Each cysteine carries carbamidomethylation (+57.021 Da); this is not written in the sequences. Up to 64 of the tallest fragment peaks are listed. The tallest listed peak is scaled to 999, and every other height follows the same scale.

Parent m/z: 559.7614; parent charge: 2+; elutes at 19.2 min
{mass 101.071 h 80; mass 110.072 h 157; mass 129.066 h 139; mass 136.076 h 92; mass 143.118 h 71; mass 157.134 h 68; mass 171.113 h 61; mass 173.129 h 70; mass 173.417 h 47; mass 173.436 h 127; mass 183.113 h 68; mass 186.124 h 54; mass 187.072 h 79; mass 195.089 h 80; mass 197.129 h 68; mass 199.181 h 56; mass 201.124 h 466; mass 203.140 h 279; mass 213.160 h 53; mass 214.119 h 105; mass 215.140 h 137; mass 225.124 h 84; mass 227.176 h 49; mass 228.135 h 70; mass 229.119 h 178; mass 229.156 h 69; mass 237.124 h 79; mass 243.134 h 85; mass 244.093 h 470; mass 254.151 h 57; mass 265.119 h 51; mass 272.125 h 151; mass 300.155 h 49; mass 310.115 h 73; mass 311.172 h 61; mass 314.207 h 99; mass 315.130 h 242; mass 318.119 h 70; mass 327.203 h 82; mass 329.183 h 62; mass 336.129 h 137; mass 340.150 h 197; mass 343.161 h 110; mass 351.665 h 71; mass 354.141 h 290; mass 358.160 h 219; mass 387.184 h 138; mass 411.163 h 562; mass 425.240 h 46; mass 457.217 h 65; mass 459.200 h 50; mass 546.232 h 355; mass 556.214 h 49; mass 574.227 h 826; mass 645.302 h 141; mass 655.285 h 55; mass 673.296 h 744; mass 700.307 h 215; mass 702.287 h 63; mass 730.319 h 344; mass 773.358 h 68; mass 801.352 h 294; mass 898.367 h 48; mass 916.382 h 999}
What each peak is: y_2 203.140; b_3 354.141; b_4 411.163; b_5 574.227; b_6 673.296; b_7 730.319; b_8 801.352; b_9 916.382; y_3-H2O 300.155; b_3-H2O 336.129; b_5-H2O 556.214; b_6-H2O 655.285; b_9-H2O 898.367; a_5 546.232; a_6 645.302; a_8 773.358; int. GA-CO 101.071; int. GA 129.066; int. AD 187.072; int. HG 195.089; int. DL-CO 201.124; int. VGA 228.135; int. DL 229.119; int. GAD 244.093; int. VGAD 343.161; int. HGYV 457.217; int. THGY 459.200; imm. H 110.072; imm. Y 136.076
Possible identities:
1) DTHGYVGADLA - 99%
PTMs: none
Calculated mass: 1117.5040 Da
Matched intensity: 69%
Bonds covered: 7 of 10
Cleavage: one end was not made by the enzyme
Residues the ladder does not order: D1-H3, L10-A11

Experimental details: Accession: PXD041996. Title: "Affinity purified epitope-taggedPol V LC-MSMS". organism=Arabidopsis thaliana. Proteins were subjected to digestion with trypsin. Acquisition: HCD on Q Exactive.